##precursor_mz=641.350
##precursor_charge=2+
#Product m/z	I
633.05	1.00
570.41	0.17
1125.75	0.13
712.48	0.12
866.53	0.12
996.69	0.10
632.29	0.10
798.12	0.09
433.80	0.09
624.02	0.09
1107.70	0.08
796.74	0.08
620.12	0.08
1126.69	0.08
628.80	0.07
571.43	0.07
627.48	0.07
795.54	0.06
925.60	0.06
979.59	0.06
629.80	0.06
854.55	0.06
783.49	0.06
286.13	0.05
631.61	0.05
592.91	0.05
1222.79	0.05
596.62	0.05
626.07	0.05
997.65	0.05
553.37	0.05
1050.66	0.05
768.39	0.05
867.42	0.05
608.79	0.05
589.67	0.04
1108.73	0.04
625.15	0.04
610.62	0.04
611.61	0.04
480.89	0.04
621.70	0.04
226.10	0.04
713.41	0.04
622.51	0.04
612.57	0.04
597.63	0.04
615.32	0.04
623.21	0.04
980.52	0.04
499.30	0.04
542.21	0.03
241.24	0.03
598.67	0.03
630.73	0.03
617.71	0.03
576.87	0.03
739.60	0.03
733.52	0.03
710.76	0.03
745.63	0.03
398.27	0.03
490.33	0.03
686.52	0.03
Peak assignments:
433.80 → b9²⁺
499.30 → b5
553.37 → b6-NH3
570.41 → b6
571.43 → b6 M+1
632.29 → precursor-H2O²⁺
712.48 → y7
713.41 → y7 M+1
783.49 → y8
795.54 → b8
854.55 → y9
866.53 → b9
867.42 → b9 M+1
925.60 → y10
996.69 → y11
997.65 → y11 M+1
1050.66 → b11
1125.75 → y12
1126.69 → y12 M+1
Likeliest peptide: REAAAAPQAIAGR
Match confidence: secure
Mods: none
Formula: C53H92N20O17
Calculated monoisotopic mass: 1280.6949 Da
Backbone bonds with an ion: 9 of 12
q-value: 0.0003
Source protein: RRM domain-containing protein (CHLRE_07g338900v5, A0A2K3DKE3)
Protein positions: 309-321
Species: Chlamydomonas reinhardtii
Precursor neutral mass: 1280.685 Da
Order not fixed by the main ion series: P7-Q8, I10-A11, G12-R13

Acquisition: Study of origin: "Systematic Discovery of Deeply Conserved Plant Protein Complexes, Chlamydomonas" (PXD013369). Taxonomy: Chlamydomonas reinhardtii. Recorded for this sample: run type: fraction series; strain: UTEX 2337 (cell wall-less); material: whole cells; extract: nuclear extract (CelLytic PN kit); method: size exclusion fractionation (BioSep-SEC-s4000), Orbitrap Fusion; fraction: 34. Protease used: trypsin. Fragment m/z values are accurate only to about 0.5.